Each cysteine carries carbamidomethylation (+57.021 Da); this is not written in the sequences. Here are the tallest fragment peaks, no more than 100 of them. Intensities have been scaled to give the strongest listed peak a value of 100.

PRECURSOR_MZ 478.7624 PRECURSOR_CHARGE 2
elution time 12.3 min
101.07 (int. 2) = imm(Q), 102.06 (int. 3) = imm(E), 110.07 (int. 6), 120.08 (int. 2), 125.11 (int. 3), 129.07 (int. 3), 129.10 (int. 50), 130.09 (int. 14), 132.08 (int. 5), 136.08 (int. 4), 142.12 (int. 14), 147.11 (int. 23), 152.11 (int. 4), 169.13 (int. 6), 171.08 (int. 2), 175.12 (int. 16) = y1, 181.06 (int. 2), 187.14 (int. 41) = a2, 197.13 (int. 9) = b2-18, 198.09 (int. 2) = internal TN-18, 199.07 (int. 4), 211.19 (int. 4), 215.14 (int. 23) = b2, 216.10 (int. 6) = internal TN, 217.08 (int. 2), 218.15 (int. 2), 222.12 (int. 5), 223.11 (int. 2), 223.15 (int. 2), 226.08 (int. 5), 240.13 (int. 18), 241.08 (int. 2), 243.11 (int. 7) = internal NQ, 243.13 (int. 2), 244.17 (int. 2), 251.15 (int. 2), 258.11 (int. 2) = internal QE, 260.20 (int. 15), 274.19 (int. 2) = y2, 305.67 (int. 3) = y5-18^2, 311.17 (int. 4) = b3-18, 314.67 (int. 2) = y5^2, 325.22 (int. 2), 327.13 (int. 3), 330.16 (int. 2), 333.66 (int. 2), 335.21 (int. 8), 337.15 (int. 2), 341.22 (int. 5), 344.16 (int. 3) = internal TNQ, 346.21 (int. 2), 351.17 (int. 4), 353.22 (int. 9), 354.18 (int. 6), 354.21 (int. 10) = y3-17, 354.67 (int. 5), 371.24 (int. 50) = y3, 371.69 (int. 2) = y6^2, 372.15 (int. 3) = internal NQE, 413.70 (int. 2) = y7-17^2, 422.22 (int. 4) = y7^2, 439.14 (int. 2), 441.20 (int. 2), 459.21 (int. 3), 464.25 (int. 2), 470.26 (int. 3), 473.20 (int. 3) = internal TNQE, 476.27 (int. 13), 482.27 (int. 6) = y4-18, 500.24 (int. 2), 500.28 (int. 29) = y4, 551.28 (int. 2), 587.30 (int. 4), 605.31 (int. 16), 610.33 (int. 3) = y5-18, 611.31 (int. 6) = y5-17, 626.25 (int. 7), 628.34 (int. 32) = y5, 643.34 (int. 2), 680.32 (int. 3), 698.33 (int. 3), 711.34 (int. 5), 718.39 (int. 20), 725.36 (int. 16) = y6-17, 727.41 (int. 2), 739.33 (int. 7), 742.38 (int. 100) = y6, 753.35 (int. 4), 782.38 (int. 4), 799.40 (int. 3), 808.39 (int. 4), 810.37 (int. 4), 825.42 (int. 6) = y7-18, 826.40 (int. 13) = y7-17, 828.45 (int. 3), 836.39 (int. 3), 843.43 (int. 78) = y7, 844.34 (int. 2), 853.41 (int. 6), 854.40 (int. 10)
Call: ITNQEPVR
Estimated probability: 0.99
Calculated monoisotopic mass: 955.5087 Da
Cleavages seen: 7 of 7
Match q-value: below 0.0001

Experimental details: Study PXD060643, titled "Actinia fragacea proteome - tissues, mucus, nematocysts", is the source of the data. The sample comes from Actinia fragacea. Recorded for this sample: material: nematocysts; extract: SDT buffer protein extract, trypsin digest. The digest was prepared with trypsin. Data acquired on Q Exactive HF.